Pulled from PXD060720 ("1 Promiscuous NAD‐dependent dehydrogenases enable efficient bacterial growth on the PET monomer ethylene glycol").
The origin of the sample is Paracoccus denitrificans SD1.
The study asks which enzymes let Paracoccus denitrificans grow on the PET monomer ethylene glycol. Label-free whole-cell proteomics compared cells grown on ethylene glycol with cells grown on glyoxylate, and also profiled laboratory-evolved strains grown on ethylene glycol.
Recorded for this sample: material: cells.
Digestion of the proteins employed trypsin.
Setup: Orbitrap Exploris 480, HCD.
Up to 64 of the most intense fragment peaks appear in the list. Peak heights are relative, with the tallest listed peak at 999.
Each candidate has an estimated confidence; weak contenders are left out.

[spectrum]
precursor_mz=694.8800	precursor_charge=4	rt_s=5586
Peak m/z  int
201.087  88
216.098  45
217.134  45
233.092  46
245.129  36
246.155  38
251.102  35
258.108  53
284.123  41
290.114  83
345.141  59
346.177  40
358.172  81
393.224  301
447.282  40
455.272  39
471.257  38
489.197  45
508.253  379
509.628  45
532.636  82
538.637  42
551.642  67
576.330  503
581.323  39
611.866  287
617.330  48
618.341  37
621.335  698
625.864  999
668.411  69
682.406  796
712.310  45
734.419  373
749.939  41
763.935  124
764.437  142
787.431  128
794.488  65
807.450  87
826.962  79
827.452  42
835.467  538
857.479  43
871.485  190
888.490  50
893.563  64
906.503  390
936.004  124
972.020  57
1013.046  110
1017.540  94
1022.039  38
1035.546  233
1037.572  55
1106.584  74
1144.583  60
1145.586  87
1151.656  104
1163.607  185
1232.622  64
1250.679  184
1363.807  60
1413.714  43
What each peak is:
mz,ion
246.155,y2+ +AR
393.224,y3+ +F
508.253,y4+ +D
621.335,y5+ +L
734.419,y6+ +L
835.467,y7+ +T
906.503,y8+ +A
1035.546,y9+ +E
1106.584,y10+ +A
1163.607,y11+ +G
1413.714,y13+ +YS
794.488,b7+
893.563,b8+ +V
447.282,b8++
1151.656,b12+
576.330,b12++
625.864,b13++ +V
1363.807,b14+ +I
682.406,b14++
455.272,b14+++
763.935,b15++ +Y
509.628,b15+++
807.450,b16++ +S
538.637,b16+++
871.485,b18++ +GA
581.323,b18+++
936.004,b19++ +E
1022.039,b21++ +AT
888.490,y8-H2O+
1017.540,y9-H2O+
1145.586,y11-H2O+
1232.622,y12-H2O+
826.962,b17-H2O++
827.452,b17-NH3++
1013.046,b21-H2O++
201.087,internal AE
216.098,internal SGA
233.092,internal YS-H2O
251.102,internal YS
258.108,internal GAE
345.141,internal SGAE
764.437,b15++ M+1
Candidate peptides:
- KAERPVIVSGGGVIYSGAEATLLDFAR, 0.99
Share of listed intensity explained: 83% | Backbone bonds with an ion: 16 of 26 | From protein: 3D-(3,5/4)-trihydroxycyclohexane-1,2-dione hydrolase (Pden_1675, A1B2M8) | Location: 226-252 | Organism: Paracoccus denitrificans